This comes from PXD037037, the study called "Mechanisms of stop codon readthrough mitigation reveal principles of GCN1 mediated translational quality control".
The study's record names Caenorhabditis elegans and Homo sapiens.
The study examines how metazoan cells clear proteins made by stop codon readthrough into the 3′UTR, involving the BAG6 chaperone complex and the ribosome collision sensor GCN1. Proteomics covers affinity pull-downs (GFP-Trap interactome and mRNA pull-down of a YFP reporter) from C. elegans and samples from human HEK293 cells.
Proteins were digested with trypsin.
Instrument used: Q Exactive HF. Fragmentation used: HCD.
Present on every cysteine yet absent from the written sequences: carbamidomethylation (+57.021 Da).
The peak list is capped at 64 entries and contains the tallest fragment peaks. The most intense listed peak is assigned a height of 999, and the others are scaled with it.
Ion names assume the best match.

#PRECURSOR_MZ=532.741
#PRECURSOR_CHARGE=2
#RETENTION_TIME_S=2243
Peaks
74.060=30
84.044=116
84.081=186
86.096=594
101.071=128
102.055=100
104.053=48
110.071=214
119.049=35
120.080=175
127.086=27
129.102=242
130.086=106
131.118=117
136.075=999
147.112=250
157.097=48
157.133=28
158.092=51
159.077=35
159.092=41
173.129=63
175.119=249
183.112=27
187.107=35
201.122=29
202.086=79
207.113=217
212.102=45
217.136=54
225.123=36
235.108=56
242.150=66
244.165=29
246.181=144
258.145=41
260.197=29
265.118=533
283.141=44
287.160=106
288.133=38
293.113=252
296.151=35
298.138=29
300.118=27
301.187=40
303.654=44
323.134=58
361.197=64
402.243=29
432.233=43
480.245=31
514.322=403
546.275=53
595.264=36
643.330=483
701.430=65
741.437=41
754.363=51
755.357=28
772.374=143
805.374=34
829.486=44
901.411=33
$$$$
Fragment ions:
84.044	imm(E-H2O)
102.055	imm(E)
136.075	imm(Y)
158.092	y1-NH3
159.092	imm(W)
175.119	y1
212.102	internal PN
265.118	a2
283.141	internal PNA
293.113	b2
361.197	y2
432.233	y3
546.275	y4
643.330	y5
754.363	y6-H2O
772.374	y6
901.411	y7
Peptide call: YEEPNAWR - almost certain, 99%
Mods: none
Formula: C48H65N13O15
Matched intensity: 44%
Backbone bonds with an ion: 7 of 7
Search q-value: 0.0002
Protein: ATP-dependent RNA helicase DHX8 (DHX8, Q14562)
Protein's organism: Homo sapiens
Neutral mass: 1063.467 Da
Order not shown by the fragments: none